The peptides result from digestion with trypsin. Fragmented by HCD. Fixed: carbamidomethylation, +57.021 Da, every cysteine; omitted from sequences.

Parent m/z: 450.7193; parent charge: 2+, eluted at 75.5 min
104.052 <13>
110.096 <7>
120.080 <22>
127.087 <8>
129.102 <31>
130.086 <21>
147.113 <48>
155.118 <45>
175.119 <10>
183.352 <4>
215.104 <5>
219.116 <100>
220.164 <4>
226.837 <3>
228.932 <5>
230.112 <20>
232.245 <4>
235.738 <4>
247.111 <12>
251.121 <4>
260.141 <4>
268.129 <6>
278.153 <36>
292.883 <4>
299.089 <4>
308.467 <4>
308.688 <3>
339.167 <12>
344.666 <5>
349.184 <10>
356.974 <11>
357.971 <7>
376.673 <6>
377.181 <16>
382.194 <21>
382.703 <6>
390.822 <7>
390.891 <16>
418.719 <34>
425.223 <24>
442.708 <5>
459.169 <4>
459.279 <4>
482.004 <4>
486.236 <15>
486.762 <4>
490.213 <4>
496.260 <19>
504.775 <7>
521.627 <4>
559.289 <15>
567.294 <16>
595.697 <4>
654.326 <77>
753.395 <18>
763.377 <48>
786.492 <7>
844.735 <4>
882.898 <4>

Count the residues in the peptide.
8 amino acid residues.

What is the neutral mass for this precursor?
899.424 Da; that is (m/z − 1.00728) times 2.

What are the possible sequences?
M(ox)VSAAFMK
Estimated probability: 99%

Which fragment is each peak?
147.113,y1
278.153,y2
425.223,y3
496.260,y4
567.294,y5
654.326,y6
753.395,y7
247.111,b2
129.102,y1-H2O
130.086,y1-NH3
260.141,y2-H2O
559.289,b6-CH4SO
219.116,a2
418.719,precursor-CH4SO^2+
230.112,internal SAA
377.181,internal SAAF
104.052,immonium M
120.080,immonium F

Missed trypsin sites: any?
No site was missed.

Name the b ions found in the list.
b2.